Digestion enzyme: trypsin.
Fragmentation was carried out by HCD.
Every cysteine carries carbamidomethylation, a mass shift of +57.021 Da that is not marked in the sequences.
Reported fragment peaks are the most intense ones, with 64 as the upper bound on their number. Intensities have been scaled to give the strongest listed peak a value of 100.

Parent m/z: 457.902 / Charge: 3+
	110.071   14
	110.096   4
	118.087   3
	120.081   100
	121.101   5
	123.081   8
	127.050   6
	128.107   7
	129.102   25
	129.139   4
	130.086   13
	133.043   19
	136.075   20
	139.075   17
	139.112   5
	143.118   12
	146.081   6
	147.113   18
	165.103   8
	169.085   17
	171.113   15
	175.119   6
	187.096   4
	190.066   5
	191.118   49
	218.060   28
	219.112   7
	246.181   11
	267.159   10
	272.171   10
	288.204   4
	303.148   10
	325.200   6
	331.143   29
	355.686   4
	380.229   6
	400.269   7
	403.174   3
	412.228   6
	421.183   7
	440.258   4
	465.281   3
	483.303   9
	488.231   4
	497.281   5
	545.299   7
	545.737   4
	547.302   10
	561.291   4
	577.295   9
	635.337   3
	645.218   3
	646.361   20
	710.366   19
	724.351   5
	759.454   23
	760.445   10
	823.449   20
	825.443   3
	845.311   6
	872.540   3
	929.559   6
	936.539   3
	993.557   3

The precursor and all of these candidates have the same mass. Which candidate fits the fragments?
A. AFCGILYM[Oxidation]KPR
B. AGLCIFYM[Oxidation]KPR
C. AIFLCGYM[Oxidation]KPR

Answer: A
The b and y ions that match come to 13 for A, 6 for B and 6 for C.

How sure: 0.99
Labelled peaks:
- 120.081: imm. F
- 133.043: imm. C(cam)
- 136.075: imm. Y
- 175.119: y1
- 191.118: a2
- 219.112: b2
- 272.171: y2
- 331.143: CGI internal
- 355.686: y5++
- 380.229: y6-CH4SO++
- 400.269: y3
- 412.228: y6++
- 465.281: y8-CH4SO++
- 483.303: y4-CH4SO
- 497.281: y8++
- 545.299: y9-CH4SO++
- 547.302: y4
- 577.295: y9++
- 710.366: y5
- 759.454: y6-CH4SO
- 823.449: y6
- 872.540: y7-CH4SO
- 929.559: y8-CH4SO
- 936.539: y7
- 993.557: y8